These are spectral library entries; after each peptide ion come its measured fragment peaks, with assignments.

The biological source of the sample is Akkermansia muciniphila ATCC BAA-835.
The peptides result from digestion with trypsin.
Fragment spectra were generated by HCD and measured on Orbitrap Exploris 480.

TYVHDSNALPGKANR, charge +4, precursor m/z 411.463
101.071 5
102.055 4
110.071 16 immonium H
112.087 4 immonium R-NH3
129.102 22
136.075 16 immonium Y
147.113 5
155.081 3 internal PG
158.092 3 y1-NH3
166.061 4
173.129 5
175.119 13 y1
192.102 3
193.097 4
197.128 9
224.176 8
235.145 5
237.123 39 a2
252.171 19
253.094 5 internal HD
265.119 4 b2
285.671 5
321.688 71 y6^2
341.205 4
354.711 5
360.199 18 y3
363.202 5
378.229 3 y7^2
388.146 5 internal DSNA
402.238 3
402.727 14
403.223 3
405.896 6
427.223 10 y12^3
431.763 6
454.169 3 internal HDSN
460.243 5 y13^3
473.285 7
487.279 15
488.295 8 y4
496.284 4
515.786 9
525.204 13
529.782 4
545.315 35 y5
553.225 5
561.920 5
565.297 3
570.336 39
571.798 6 y11^2
603.383 4
624.269 19
625.346 4 y6-NH3
638.286 4
640.330 6 y12^2
642.368 100 y6
647.370 3
665.369 5
708.417 5
716.297 5
725.396 5
787.337 18
817.344 5 b7
888.386 7 b8
Est. probability: 99%

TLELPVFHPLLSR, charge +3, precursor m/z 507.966
101.071 7
102.055 3 immonium E
110.071 11 immonium H
120.081 6 immonium F
129.102 4
142.122 2
143.118 4
169.133 16
175.118 4 y1
183.150 3 internal LP-CO
187.144 100 a2
197.129 18 b2-H2O
201.124 2 internal LS
211.144 3 internal LP
215.139 44 b2
225.124 2 internal LE-H2O
233.165 2
243.134 10 internal LE
257.138 5 internal FH-CO
268.109 2
285.134 7 internal FH
293.192 2 y5^2
310.213 1 internal LPV
322.177 2
340.190 2
344.185 14 b3
352.715 2 y6-H2O^2
355.881 2
356.218 3 internal LEL
361.719 9 y6^2
375.237 3 y3
384.204 2 internal VFH
393.250 2
412.194 4
421.243 2
435.254 11 y7^2
437.900 3
439.256 2 b4-H2O
453.261 6
457.277 2
481.255 7 internal PVFH
484.786 5 y8^2
488.321 3 y4
489.780 1
502.337 3
524.312 2 y9-H2O^2
533.314 79 y9^2
533.713 2
568.352 2
585.372 71 y5
589.856 11 y10^2
594.340 2
645.374 7 y11-H2O^2
654.371 6 y11^2
654.884 2
656.349 2
694.428 1
704.434 1
705.390 3
722.431 27 y6
730.457 3
869.500 31 y7
968.570 10 y8
1065.621 21 y9
Est. probability: 99%